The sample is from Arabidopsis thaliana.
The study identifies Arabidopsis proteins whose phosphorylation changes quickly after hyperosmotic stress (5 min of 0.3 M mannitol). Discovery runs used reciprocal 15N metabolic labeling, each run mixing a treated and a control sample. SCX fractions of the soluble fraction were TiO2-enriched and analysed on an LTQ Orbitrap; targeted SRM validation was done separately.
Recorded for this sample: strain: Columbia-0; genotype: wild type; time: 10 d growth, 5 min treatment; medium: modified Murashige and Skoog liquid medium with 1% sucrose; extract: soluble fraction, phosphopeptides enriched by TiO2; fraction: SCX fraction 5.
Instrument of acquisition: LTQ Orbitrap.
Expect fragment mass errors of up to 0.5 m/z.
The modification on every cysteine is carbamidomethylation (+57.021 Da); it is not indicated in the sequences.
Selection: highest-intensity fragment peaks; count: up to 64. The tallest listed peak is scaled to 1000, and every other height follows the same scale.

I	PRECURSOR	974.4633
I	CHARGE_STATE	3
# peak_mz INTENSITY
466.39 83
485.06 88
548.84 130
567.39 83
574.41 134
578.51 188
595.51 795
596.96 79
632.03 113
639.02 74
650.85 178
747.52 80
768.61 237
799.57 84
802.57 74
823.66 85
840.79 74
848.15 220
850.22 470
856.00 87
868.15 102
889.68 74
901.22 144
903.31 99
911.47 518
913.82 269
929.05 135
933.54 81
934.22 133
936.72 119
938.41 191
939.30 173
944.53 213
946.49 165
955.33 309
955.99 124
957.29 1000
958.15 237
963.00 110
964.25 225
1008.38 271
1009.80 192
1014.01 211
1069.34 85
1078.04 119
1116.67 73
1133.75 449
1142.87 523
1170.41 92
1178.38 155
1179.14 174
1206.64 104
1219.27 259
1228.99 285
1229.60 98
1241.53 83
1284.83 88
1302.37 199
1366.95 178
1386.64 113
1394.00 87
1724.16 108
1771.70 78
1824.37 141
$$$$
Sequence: (+42.01)-M(+15.99)EFTAEQLSQYN(+0.98)GTDESKPIYVAIK
ID confidence: 0.99
Lower-ranked matches: none
Modifications: acetylation on the N-terminus, oxidation on M1 and deamidation on N12
Mass error: -0.3 ppm
Share of listed intensity explained: 47%
Backbone bonds with an ion: 13 of 24
Protein: Probable steroid-binding protein 3 (MP3, Q9SK39)
Protein's organism: Arabidopsis thaliana
Order taken from the database: N12-T14, E16-K25
Fragment matches: 574.41 is y10 2+ | 632.03 is y11 2+ | 768.61 is y14 2+ | 850.22 is y15 2+ | 913.82 is y16 2+ | 957.29 is y17 2+ | 639.02 is y17 3+ | 1014.01 is y18 2+ | 1078.04 is y19 2+ | 1142.87 is y20 2+ | 1178.38 is y21 2+ | 1228.99 is y22 2+ | 1302.37 is y23 2+ | 1366.95 is y24 2+ | 911.47 is y24 3+ | 1008.38 is b8 | 1386.64 is b11 | 840.79 is y15-H2O 2+ | 1133.75 is y20-H2O 2+ | 466.39 is y8 2+ or b3 | 567.39 is b4 or y15 3+